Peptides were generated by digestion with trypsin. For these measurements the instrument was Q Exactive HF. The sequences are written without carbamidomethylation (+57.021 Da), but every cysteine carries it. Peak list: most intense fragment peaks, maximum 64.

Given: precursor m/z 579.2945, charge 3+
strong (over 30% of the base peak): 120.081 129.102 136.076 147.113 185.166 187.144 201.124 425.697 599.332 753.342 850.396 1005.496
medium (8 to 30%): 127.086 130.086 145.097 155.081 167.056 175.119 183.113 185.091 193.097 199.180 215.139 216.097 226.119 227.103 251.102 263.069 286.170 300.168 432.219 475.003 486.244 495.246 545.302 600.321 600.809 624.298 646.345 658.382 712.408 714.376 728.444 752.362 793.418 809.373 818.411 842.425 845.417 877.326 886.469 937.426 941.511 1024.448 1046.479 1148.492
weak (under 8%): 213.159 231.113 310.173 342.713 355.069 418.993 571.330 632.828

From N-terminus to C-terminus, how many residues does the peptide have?
Residues: 15.

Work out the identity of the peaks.
| m/z | ion |
|---|---|
| 120.081 | immonium F |
| 129.102 | y_1-H2O |
| 130.086 | y_1-NH3 |
| 136.076 | immonium Y |
| 147.113 | y_1 |
| 183.113 | int. IS-H2O |
| 185.091 | int. SP |
| 201.124 | int. IS |
| 227.103 | int. PE |
| 300.168 | b_5++ |
| 425.697 | y_7++ |
| 486.244 | b_4 |
| 571.330 | a_5 |
| 599.332 | b_5 |
| 624.298 | y_5 |
| 712.408 | b_6 |
| 753.342 | y_6 |
| 850.396 | y_7 |
| 886.469 | b_8 |
| 937.426 | y_8 |
| 1024.448 | y_9 |

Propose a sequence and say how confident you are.
KGHYLISSPEENFSK
Match confidence: 99%
Alternatives: -